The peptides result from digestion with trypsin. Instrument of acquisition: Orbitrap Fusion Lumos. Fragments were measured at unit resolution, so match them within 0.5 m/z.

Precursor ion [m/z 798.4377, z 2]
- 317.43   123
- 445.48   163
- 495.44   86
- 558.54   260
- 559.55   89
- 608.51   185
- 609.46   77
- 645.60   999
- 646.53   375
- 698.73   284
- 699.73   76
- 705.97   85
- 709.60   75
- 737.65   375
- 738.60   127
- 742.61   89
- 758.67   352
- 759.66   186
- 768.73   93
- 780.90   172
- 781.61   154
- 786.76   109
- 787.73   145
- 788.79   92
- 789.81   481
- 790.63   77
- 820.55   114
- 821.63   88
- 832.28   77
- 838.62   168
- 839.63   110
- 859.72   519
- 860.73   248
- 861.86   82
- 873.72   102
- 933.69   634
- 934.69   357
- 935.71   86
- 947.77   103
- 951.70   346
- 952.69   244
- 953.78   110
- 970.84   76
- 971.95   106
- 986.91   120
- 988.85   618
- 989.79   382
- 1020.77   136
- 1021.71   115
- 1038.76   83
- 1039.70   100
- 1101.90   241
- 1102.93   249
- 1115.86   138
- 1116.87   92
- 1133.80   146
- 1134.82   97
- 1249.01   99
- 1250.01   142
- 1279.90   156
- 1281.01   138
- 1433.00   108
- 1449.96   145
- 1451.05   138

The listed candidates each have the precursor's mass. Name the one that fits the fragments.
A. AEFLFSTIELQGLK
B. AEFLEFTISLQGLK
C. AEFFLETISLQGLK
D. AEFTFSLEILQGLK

Answer: C (AEFFLETISLQGLK).

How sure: 0.99
Annotated peaks: y3 at 317.43, y4 at 445.48, y5 at 558.54, y6 at 645.60, y7 at 758.67, y8 at 859.72, y9 at 988.85, y10 at 1101.90, y11 at 1249.01, y12++ at 698.73, b4 at 495.44, b5 at 608.51, b6 at 737.65, b7 at 838.62, b8 at 951.70, b9 at 1038.76, b11 at 1279.90, b13 at 1449.96, y9-H2O at 970.84, b7-H2O at 820.55, b8-H2O at 933.69, b9-H2O at 1020.77, b10-H2O at 1133.80, b13-NH3 at 1433.00, a6 at 709.60, parent-H2O++ at 789.81, y5 M+1 at 559.55, b5 M+1 at 609.46, y6 M+1 at 646.53, b6 M+1 at 738.60, y7 M+1 at 759.66, b7 M+1 at 839.63, y8 M+1 at 860.73, b8-H2O M+1 at 934.69, b8 M+1 at 952.69, y9 M+1 at 989.79, b10-H2O M+1 at 1134.82, b11 M+1 at 1281.01, b13 M+1 at 1451.05